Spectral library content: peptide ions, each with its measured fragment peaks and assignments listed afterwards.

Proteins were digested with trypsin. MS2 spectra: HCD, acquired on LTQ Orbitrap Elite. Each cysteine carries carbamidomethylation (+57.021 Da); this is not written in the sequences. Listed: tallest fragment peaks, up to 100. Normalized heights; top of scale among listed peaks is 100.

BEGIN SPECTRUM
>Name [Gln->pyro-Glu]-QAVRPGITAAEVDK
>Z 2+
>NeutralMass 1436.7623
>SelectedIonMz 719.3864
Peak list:
125.965 : 3
129.102 : 23 y1-18
130.085 : 12 y1-17
136.075 : 9
147.112 : 38 y1
153.233 : 4
159.091 : 8
173.127 : 5
175.119 : 6
178.053 : 8
201.086 : 6 internal AE
210.024 : 11
215.136 : 5
226.118 : 8
238.431 : 4
243.133 : 5
244.128 : 9 y2-18
254.149 : 5 a3
262.139 : 58 y2
331.984 : 5
361.208 : 22 y3
403.731 : 4 b8(2+)
430.242 : 12 b9-18(2+)
438.246 : 12 b4
474.758 : 5
490.249 : 11 y4
500.772 : 6 y10(2+)
561.288 : 6 y5
570.322 : 4
635.326 : 13
679.863 : 11
701.360 : 4
705.401 : 10 b7
710.372 : 11 p-18(2+)
711.362 : 5
715.340 : 7
733.378 : 8 y7
806.457 : 9 b8
866.420 : 6
877.490 : 23 b9
909.423 : 5
948.525 : 35 b10
996.471 : 7
1000.528 : 15 y10
1049.564 : 10
1077.568 : 100 b11
1083.507 : 6
1113.508 : 10
1148.646 : 19 a12
1149.624 : 11
1176.636 : 49 b12
1291.664 : 57 b13
1309.655 : 6
1310.692 : 6
END SPECTRUM
Assignment confidence: 0.99

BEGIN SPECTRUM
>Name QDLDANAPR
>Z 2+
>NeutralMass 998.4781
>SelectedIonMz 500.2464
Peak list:
129.101 : 18
129.918 : 8
136.061 : 14
147.112 : 17
155.261 : 9
159.112 : 11
171.149 : 15
175.118 : 21 y1
178.297 : 25
195.039 : 11
196.128 : 11
197.091 : 11
226.081 : 17 b2-18
244.091 : 13 b2
251.909 : 11
272.171 : 24 y2
276.164 : 13
279.145 : 15
307.141 : 17
325.150 : 34
343.207 : 14 y3
424.218 : 17
457.249 : 22 y4
464.001 : 14
476.245 : 24
491.239 : 100 p-18(2+)
528.290 : 48 y5
575.313 : 67
643.313 : 55 y6
674.384 : 34
756.399 : 30 y7
803.440 : 14
871.426 : 24 y8
901.463 : 37
902.490 : 16
END SPECTRUM
Assignment confidence: 0.99

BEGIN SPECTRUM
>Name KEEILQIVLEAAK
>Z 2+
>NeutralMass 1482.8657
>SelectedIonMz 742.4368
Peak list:
120.080 : 24
127.086 : 4
129.102 : 100 y1-18
130.085 : 15 y1-17
136.074 : 21
143.117 : 11
147.113 : 30 y1
159.091 : 10
169.133 : 8
171.112 : 11
173.127 : 20
175.118 : 12
178.293 : 12
185.128 : 5
187.143 : 10
195.111 : 7
197.127 : 7
197.164 : 9
200.138 : 10 y2-18
201.122 : 13 y2-17
213.159 : 8 internal IV
215.137 : 17 internal EI-28
217.132 : 6
218.150 : 30 y2
230.112 : 11
240.134 : 44 b2-18
242.150 : 7 internal LQ
243.134 : 8 internal EI
244.164 : 7
254.148 : 8
255.143 : 10
258.144 : 15 b2
282.145 : 12
289.186 : 36 y3
299.061 : 21
314.171 : 7 internal LEA
342.204 : 9 internal VLE
355.235 : 8 internal ILQ
359.029 : 10
360.023 : 8
369.176 : 16 b3-18
387.188 : 20 b3
415.035 : 9
418.229 : 26 y4
449.519 : 7
472.277 : 21 a4
482.261 : 8 b4-18
483.246 : 9 b4-17
484.275 : 8 internal EILQ
500.273 : 29 b4
501.461 : 6
526.315 : 7
531.314 : 31 y5
573.346 : 6
583.335 : 9
585.352 : 13
595.342 : 7 b5-18
613.360 : 29 b5
630.383 : 33 y6
672.528 : 7
706.388 : 7
713.417 : 7
724.394 : 16 b6-17
726.422 : 8
733.929 : 26 p-17(2+)
734.431 : 38 p-17(2+) iso1
737.738 : 8
744.467 : 11
779.941 : 8
786.957 : 7
815.433 : 8
826.499 : 7 a7
830.456 : 16
837.474 : 15 b7-17
854.498 : 38 b7
871.528 : 54 y8
918.471 : 8
951.545 : 9
953.577 : 32 b8
954.568 : 18
984.611 : 85 y9
1016.535 : 12
1017.522 : 10
1030.549 : 8
1066.650 : 17 b9
1097.687 : 42 y10
1195.680 : 20 b10
1196.701 : 20
1226.735 : 67 y11
1266.736 : 18 b11
1337.786 : 21 b12
1338.766 : 14 y12-17
1339.747 : 10
1355.777 : 51 y12
END SPECTRUM
Assignment confidence: 0.99

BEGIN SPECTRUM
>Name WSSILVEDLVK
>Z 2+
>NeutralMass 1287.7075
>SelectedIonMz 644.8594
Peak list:
120.081 : 69
129.102 : 43 y1-18
130.064 : 29
130.086 : 9 y1-17
136.075 : 100
139.085 : 7
143.117 : 18
147.112 : 14 y1
153.101 : 20
156.076 : 16
157.096 : 8
157.133 : 12
159.078 : 9
159.091 : 81 imm. W
169.132 : 14
170.059 : 18
171.112 : 19
173.091 : 9
173.128 : 48
175.118 : 21
183.111 : 7
185.090 : 11
185.164 : 11
187.143 : 14
191.117 : 10
197.127 : 9
199.179 : 11
201.104 : 43
201.123 : 19
212.102 : 52
215.138 : 22
228.111 : 7
229.098 : 37
233.163 : 9
234.120 : 8
246.124 : 14 a2
251.149 : 9
254.149 : 23
257.091 : 23
262.118 : 9
270.144 : 15
272.162 : 12
274.116 : 22 b2
275.123 : 15
283.140 : 8
286.176 : 8
311.137 : 14
325.129 : 10
325.225 : 11
341.217 : 15
343.139 : 33 b3-18
353.217 : 11
359.171 : 15
373.149 : 17
376.169 : 30
382.173 : 11
389.103 : 11
403.233 : 11
415.216 : 9
434.173 : 13
436.257 : 10
457.217 : 13
469.199 : 11
472.285 : 8
474.218 : 12
497.201 : 10
503.185 : 15
514.206 : 13
515.211 : 62
603.333 : 26 y5
611.229 : 10
612.244 : 9
616.342 : 10
627.321 : 12
628.252 : 31
631.376 : 13
648.419 : 23
651.534 : 9
667.868 : 15
683.346 : 24
702.403 : 64 y6
719.460 : 18
779.521 : 12
783.961 : 10
805.074 : 16
814.389 : 36
815.497 : 71 y7
842.505 : 14
845.463 : 14
848.531 : 36
866.522 : 11
882.483 : 12
913.460 : 16
919.571 : 28
928.563 : 26 y8
1015.606 : 76 y9
1016.597 : 29
1060.527 : 36
1102.632 : 53 y10
1119.694 : 14
END SPECTRUM
Assignment confidence: 0.99

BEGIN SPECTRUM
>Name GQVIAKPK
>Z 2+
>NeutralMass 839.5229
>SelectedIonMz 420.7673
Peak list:
129.065 : 17
129.102 : 71 y1-18
130.086 : 13 y1-17
136.074 : 13
141.064 : 12
141.453 : 11
147.112 : 19 y1
147.301 : 12
156.664 : 11
169.060 : 60 b2-17
173.128 : 100
175.118 : 39
178.318 : 30
183.692 : 13
185.164 : 13
186.087 : 81 b2
192.998 : 31
200.137 : 40 internal AK
244.165 : 59 y2
285.156 : 15 b3
286.157 : 15
317.168 : 30
337.170 : 20
346.628 : 19
355.139 : 15
360.133 : 17
367.696 : 18
369.139 : 29
369.636 : 24
383.743 : 29 y7-17(2+)
392.619 : 13
443.296 : 53 y4
517.239 : 70
534.263 : 29
556.379 : 83 y5
655.448 : 90 y6
739.106 : 16
END SPECTRUM
Assignment confidence: 0.99

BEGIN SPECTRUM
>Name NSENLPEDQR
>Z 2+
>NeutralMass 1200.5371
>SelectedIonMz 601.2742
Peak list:
136.074 : 29
202.082 : 34 b2
212.011 : 13
235.930 : 16
251.101 : 36
276.349 : 18
303.177 : 28 y2
445.165 : 21 b4
547.259 : 20
561.773 : 16
644.299 : 100 y5
689.368 : 19
691.308 : 32
692.330 : 17
753.522 : 17
871.427 : 64 y7
END SPECTRUM
Assignment confidence: 0.99